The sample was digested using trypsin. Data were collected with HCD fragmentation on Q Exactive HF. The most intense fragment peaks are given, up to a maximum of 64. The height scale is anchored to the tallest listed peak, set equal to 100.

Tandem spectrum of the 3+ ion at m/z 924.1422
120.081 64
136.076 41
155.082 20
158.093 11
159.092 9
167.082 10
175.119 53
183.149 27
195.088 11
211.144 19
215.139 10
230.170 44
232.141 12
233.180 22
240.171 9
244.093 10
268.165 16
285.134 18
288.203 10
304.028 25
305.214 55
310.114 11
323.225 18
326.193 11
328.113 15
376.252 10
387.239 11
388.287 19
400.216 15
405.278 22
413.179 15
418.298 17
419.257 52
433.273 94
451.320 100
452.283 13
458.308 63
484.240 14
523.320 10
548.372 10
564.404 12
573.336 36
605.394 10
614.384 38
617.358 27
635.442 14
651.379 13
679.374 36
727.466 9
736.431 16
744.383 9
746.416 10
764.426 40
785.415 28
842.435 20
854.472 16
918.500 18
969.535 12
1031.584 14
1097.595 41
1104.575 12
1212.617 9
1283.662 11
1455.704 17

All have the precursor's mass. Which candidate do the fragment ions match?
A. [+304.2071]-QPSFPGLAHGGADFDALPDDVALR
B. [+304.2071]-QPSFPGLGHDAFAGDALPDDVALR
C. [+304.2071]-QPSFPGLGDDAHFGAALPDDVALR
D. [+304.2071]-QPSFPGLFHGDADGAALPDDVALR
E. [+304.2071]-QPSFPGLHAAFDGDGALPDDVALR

D, namely [+304.2071]-QPSFPGLFHGDADGAALPDDVALR. Matched fragment ions of the b and y series: 11 for A, 12 for B, 12 for C, 16 for D and 11 for E.

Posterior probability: 99%
Identified fragments:
y(1)	175.119
y(2)	288.203
y(4)	458.308
y(5)	573.336
y(7)	785.415
y(9)	969.535
y(11)	1097.595
y(12)	1212.617
y(13)	1283.662
y(15)	1455.704
b(1)	433.273
b(3)	617.358
b(4)	764.426
b(6)	918.500
b(7)	1031.584
b(11)++	744.383
y(1)-NH3	158.093
b(4)-H2O	746.416
a(1)	405.278
a(4)	736.431
int GDA	244.093
int PGL	268.165
int HGD	310.114
int PDD	328.113
Imm-F	120.081
intact tag	305.214